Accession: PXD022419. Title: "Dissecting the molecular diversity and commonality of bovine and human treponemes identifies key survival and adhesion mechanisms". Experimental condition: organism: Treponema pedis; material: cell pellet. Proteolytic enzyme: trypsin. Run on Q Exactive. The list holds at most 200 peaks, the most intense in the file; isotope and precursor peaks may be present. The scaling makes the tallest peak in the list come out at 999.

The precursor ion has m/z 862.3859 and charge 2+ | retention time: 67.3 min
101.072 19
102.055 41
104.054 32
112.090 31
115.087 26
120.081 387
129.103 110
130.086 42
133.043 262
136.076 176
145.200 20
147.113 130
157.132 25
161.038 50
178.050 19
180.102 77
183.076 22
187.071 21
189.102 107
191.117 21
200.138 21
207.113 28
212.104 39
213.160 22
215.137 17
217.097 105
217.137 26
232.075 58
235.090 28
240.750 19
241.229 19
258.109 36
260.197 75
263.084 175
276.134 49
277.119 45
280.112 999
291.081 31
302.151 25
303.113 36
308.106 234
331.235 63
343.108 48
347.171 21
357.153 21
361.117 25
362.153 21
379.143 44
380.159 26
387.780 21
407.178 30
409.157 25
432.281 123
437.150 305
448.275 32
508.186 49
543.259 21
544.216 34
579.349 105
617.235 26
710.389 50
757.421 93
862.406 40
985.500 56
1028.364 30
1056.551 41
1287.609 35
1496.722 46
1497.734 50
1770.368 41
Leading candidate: C(cam)FEAC(cam)AFQMFTALK (prob. 0.99)
Modified residues: carbamidomethylation on C1 and carbamidomethylation on C5
Theoretical neutral mass: 1722.7568 Da
Mass error: +0.3 ppm
Share of listed intensity explained: 66%
Bond coverage: 10 of 13
From protein: Peptidase S9 prolyl oligopeptidase (TPE_0725, S6A342)
Protein positions: 598-611
Identified fragments:
a2	280.112
Imm-F	120.081
b3	437.150
a1	133.043
b2	308.106
y1	147.113
y4	432.281
y1-H2O	129.103
y5	579.349
y2	260.197
y3	331.235
int. AC(cam)	232.075
y6	710.389
int. FQ	276.134
b4	508.186
int. EAC(cam)-H2O	343.108
int. FE	277.119
int. C(cam)AF	379.143
y1-NH3	130.086
y9	1056.551
Imm-E	102.055
int. AC(cam)A	303.113
y11	1287.609
Imm-M	104.054
a3	409.157
int. EAC(cam)	361.117
int. AFQ	347.171
Imm-Q	101.072